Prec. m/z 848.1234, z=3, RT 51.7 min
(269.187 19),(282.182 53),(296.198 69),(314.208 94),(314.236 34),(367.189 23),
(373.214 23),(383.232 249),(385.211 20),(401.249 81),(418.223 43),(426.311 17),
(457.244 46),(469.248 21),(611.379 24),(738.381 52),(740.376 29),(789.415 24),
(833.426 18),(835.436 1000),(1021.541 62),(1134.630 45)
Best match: IISSPLTMASHGNVLSVPAYETVR (probable)
Modified residues: none
Chemical formula: C112H184N30O35S
Theoretical neutral mass: 2541.3261 Da
Explained intensity: 85%
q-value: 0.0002
From protein: Mitochondrial-processing peptidase subunit alpha (LOC123442902, A0A8I6WPR8)
Location: 476-499
Precursor neutral mass: 2541.348 Da
Labelled peaks: 738.381 y6, 835.436 y7, 418.223 y7++, 1021.541 y9, 1134.630 y10, 314.208 b3, 401.249 b4, 611.379 b6, 296.198 b3-H2O, 383.232 b4-H2O, 385.211 internal ISSP

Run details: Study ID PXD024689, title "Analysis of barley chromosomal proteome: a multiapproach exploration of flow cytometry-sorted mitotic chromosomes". The sample analysed here came from Hordeum vulgare. Sample details: strain: Morex. Proteolysis was carried out with trypsin. Note that the instrument was maXis.